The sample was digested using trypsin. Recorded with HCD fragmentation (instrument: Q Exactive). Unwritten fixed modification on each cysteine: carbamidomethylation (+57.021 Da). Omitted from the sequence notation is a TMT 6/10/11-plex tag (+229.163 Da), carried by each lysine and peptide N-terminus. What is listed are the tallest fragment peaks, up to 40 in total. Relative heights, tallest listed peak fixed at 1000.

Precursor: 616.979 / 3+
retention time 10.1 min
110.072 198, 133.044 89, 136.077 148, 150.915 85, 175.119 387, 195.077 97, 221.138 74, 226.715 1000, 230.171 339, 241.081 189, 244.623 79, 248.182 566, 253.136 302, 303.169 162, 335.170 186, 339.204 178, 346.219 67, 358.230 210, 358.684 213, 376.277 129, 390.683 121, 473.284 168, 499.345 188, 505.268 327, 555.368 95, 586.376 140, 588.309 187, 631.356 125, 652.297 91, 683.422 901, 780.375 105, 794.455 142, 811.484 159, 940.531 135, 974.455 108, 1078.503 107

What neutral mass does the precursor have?
1847.915 Da, where the mass equals 3 times (m/z − 1.00728).

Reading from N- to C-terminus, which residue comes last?
Arginine [R].

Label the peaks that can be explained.
175.12: y1 +R
473.28: y4 +QVA
586.38: y5 +L
683.42: y6 +P
811.48: y7 +Q
940.53: y8 +E
358.23: b1 +Q
505.27: b2 +M(ox)
652.30: b3 +M(ox)
780.38: b4 +Q
794.46: y7-NH3
588.31: b3-CH4SO
974.46: b6-CH4SO
339.20: int. QPL
230.17: tag ion

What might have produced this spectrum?
QM(ox)M(ox)QEEQPLQVAR 0.90